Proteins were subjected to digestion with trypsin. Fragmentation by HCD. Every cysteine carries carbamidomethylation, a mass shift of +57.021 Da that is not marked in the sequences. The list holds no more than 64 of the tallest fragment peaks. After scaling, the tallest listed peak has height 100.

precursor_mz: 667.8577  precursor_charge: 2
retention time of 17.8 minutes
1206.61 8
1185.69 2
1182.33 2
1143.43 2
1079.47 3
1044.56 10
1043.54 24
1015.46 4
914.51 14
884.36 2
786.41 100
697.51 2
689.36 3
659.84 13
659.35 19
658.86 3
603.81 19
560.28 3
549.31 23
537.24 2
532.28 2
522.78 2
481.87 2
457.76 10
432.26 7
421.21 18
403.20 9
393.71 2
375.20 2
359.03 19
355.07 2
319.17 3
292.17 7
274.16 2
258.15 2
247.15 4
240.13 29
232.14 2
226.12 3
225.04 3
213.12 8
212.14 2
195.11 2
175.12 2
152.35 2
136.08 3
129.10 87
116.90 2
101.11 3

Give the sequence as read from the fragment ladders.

The 2+ precursor at m/z 667.8577 corresponds to a neutral mass of 1333.701 Da.

y series read C-terminus first; origin at water plus a proton (19.018):
y1 175.12: +156.10 = R
y2 232.14: +57.02 = G
y3 319.17: +87.03 = S
y4 432.26: +113.09 = L/I
y6 689.36: +257.10 = a mass that would fit A + W, or C(+57.02) + P, or E + Q
y7 786.41: +97.05 = P
y8 914.51: +128.10 = K
y9 1043.54: +129.03 = E
y10 1206.61: +163.07 = Y
Interval from the last y ion to the full peptide (MH+): 128.10 = K

From a start of one proton (1.007), the b ions read from the N-terminal end:
b2 292.17: +291.16 = a mass that would fit K + Y
b3 421.21: +129.04 = E
b4 549.31: +128.10 = K

Combined: KYEKP{257.10}LSGR. These steps give only the mass of each gap. Any L could be I.

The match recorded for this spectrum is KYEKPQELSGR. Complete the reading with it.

Gap 257.10 -> QE (257.101)
The whole peptide comes to 1333.699 Da, against 1333.701 measured.

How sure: 99%
Explained peaks: y(1) (175.12); y(2) (232.14); y(3) (319.17); y(4) (432.26); y(6) (689.36); y(7) (786.41); y(7)++ (393.71); y(8) (914.51); y(8)++ (457.76); y(9) (1043.54); y(10) (1206.61); y(10)++ (603.81); b(2) (292.17); b(3) (421.21); b(4) (549.31); b(2)-H2O (274.16); b(3)-H2O (403.20); b(4)-NH3 (532.28); a(1) (101.11); parent-H2O++ (658.86); parent-NH3++ (659.35); internal PQ (226.12); internal EK-H2O (240.13); internal EK (258.15); immonium Y (136.08)